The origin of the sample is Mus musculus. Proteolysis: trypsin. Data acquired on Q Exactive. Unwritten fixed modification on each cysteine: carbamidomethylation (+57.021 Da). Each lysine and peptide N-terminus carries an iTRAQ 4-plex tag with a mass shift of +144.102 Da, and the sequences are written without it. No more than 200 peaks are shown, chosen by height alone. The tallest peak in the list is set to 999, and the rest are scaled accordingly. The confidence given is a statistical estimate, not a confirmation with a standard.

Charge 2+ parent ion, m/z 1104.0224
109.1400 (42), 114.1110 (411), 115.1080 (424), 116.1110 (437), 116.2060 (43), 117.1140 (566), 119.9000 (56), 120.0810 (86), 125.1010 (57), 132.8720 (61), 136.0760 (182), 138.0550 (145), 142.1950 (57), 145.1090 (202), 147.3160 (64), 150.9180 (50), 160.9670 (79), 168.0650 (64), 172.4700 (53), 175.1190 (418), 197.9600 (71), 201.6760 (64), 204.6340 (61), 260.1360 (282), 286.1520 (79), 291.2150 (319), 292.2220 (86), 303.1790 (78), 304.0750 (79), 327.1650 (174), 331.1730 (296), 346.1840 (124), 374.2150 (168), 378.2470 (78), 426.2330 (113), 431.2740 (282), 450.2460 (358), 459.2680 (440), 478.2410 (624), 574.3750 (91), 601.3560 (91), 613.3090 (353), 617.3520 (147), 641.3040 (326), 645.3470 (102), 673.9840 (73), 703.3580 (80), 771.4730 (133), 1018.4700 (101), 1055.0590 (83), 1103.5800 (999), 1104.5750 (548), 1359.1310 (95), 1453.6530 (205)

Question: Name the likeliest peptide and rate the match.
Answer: N(+0.98)AFYIGSYQQCINEAQR [0.99]

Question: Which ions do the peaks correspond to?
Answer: 114.11: reporter ion; 115.11: reporter ion; 116.11: reporter ion; 117.11: reporter ion; 120.08: F immonium; 136.08: Y immonium; 145.11: intact tag; 175.12: y1; 260.14: b1; 286.15: y2-NH3; 303.18: y2; 331.17: b2; 374.22: y3; 450.25: a3; 478.24: b3; 613.31: a4; 641.30: b4; 1018.47: y8; 1453.65: y12

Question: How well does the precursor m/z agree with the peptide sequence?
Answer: Calculated m/z 1104.0190 implies an error of +3.1 ppm.

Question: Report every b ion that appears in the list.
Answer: b1, b2, b3 and b4.